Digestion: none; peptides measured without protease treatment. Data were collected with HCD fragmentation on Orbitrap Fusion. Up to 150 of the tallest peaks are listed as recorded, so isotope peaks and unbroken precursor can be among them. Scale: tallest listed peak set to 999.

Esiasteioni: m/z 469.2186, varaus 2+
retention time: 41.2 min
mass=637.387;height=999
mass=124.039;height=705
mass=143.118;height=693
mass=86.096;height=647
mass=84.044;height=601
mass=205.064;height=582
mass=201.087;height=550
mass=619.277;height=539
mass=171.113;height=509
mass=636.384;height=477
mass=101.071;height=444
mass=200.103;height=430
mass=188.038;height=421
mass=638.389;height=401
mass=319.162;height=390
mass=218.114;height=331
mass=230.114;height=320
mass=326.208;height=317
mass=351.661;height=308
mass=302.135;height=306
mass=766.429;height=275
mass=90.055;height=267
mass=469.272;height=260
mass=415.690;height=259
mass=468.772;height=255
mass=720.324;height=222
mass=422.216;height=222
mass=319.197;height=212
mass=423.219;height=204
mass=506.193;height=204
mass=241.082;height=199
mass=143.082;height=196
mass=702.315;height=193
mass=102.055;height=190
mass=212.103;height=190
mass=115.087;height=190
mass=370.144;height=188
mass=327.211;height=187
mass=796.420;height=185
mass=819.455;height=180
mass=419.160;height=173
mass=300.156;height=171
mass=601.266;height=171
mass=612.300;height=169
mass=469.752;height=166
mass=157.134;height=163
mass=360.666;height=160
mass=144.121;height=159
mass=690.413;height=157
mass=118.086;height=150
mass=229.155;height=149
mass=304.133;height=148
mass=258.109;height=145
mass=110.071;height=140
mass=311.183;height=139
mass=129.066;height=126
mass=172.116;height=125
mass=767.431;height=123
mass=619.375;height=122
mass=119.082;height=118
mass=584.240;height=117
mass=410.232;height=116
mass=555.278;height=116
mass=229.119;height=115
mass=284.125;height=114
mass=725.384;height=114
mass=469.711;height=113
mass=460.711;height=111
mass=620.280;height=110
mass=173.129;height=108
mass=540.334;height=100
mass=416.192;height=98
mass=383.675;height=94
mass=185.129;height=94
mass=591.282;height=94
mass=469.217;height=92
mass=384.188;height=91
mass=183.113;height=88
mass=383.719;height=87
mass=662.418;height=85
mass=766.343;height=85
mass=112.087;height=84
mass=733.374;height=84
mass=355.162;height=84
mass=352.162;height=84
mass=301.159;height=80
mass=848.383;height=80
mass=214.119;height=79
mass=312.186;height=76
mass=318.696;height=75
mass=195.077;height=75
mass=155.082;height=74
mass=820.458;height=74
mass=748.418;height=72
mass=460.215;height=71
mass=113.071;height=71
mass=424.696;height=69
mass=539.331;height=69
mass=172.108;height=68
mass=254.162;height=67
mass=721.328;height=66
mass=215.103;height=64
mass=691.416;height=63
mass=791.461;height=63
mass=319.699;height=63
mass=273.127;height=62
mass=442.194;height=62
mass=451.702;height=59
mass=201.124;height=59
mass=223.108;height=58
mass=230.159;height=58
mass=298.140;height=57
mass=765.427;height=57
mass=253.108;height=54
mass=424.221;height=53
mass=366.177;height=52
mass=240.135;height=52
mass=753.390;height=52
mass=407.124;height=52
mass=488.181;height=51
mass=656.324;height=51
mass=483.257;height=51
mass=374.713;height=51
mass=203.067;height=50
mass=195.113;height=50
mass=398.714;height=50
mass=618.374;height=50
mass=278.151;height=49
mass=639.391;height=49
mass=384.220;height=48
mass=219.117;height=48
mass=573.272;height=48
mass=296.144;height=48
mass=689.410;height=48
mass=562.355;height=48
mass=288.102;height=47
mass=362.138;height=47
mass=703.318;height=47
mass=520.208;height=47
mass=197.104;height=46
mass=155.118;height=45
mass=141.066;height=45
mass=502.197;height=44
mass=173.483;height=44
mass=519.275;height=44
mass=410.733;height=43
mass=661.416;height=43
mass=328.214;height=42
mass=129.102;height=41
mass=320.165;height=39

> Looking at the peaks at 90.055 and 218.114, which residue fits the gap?
The spacing of 128.059 matches glutamine (Q), whose residue mass is 128.059.

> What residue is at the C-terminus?
Alanine (A)

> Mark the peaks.
90.055 → y_1 +A
218.114 → y_2 +Q
319.162 → y_3 +T
519.275 → y_5 +SI
733.374 → y_7 +VD
205.064 → b_2 +GM[Oxidation]
304.133 → b_3 +V
419.160 → b_4 +D
506.193 → b_5 +S
619.277 → b_6 +I
720.324 → b_7 +T
848.383 → b_8 +Q
200.103 → y_2-18
201.087 → y_2-17
302.135 → y_3-17
141.066 → b_2-64
240.135 → b_3-64
355.162 → b_4-64
442.194 → b_5-64
488.181 → b_5-18
555.278 → b_6-64
601.266 → b_6-18
656.324 → b_7-64
702.315 → b_7-18
591.282 → a_6
460.215 → precursor-18^2+
460.711 → precursor-17^2+
469.217 → precursor^2+
362.138 → internal M[Oxidation]VD
84.044 → immonium Q-17
86.096 → immonium L/I
101.071 → immonium Q
219.117 → y_2 isotope
320.165 → y_3 isotope
620.280 → b_6 isotope
703.318 → b_7-18 isotope
721.328 → b_7 isotope

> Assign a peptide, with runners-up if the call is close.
{"GM[Oxidation]VDSITQA": 0.99}
Likely also present: AAAIEVHEV [z=2] - y_1 118.086, b_2 143.082, b_3 214.119, y_3 384.188, y_4 483.257, y_5 612.300, y_6 725.384, y_7 796.420